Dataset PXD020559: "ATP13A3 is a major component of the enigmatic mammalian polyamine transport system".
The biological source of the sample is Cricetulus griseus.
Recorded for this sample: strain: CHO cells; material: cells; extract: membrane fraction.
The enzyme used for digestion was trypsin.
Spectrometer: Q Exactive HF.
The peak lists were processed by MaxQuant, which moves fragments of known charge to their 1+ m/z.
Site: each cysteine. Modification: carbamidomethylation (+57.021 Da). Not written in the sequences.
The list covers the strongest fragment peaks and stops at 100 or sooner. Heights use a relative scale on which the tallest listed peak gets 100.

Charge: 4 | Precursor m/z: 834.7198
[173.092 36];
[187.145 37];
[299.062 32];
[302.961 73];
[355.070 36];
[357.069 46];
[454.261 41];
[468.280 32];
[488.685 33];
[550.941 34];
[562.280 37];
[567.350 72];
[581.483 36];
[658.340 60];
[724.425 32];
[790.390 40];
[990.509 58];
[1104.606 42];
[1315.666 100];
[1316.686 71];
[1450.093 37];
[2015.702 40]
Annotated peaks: y_5 562.280, y_7 +DI 790.390, y_9 +SL 990.509, y_12 +PDL 1315.666, y_12++ 658.340, b_2 +TA 173.092, b_5-H2O 454.261, b_6-H2O 567.350
Leading candidate: TAVVTIIPSIVSASQIVELVPDLSLDIGTQEK
Probability correct: 0.60
Could also be: something else, probability 0.40